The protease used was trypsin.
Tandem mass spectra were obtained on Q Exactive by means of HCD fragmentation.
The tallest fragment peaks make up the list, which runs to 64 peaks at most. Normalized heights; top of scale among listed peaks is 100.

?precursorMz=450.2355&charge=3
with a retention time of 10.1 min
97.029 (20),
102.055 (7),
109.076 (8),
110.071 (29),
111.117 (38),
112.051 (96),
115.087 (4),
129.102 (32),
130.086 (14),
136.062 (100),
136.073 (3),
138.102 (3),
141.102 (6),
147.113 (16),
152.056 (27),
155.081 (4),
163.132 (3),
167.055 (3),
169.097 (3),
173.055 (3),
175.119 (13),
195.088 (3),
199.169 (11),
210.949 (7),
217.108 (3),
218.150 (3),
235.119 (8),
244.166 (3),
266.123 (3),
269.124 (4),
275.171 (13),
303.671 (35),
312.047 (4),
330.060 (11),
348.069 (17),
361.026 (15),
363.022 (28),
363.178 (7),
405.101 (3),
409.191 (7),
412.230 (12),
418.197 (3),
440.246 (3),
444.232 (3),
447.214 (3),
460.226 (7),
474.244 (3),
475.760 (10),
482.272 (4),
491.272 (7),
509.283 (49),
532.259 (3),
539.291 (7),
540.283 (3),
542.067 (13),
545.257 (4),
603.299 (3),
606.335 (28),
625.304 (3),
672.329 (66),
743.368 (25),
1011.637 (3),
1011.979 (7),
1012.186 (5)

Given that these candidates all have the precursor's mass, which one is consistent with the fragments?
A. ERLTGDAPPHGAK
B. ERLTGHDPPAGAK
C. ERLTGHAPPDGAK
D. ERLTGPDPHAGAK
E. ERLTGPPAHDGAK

A.

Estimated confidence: secure
Fragment matches: y1+ at 147.113, y2+ at 218.150, y3+ at 275.171, y4+ at 412.230, y5+ at 509.283, y6+ at 606.335, y6++ at 303.671, b6+ at 672.329, b7+ at 743.368, y1-H2O+ at 129.102, y1-NH3+ at 130.086, b2-NH3+ at 269.124, b4-H2O+ at 482.272, b5-H2O+ at 539.291, b7-H2O++ at 363.178, a1+ at 102.055, parent-H2O+++ at 444.232, HGA internal at 266.123, PPHGA internal at 460.226, immonium H at 110.071